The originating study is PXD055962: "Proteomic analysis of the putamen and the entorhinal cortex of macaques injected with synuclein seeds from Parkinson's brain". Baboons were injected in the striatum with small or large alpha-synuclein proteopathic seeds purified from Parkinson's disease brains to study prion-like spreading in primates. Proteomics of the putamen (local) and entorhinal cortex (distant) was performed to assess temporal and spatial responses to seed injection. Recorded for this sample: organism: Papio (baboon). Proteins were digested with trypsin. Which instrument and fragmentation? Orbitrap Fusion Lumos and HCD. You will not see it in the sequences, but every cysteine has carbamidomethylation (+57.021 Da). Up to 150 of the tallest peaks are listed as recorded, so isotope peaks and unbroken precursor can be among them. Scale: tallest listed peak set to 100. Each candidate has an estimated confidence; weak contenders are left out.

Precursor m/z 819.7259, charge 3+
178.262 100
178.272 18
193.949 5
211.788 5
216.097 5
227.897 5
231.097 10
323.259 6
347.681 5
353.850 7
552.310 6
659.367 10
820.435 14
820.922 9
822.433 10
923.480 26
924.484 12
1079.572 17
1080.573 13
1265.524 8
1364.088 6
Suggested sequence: TEEAGDEVETFGLGVTYEQALAK (90%)
Modified residues: none
Theoretical neutral mass: 2456.1595 Da
Mass error: -1.5 ppm
Share of listed intensity explained: 35%
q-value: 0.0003
Source protein: Microtubule-associated protein (MAP2, A0A8I5R684)
Protein positions: 1062-1084
Measured neutral mass: 2456.156 Da
What each peak is: y6 (659.367), y7 (822.433), y8 (923.480), y10 (1079.572), b2 (231.097), b12 (1265.524), y8 13C (924.484), y10 13C (1080.573)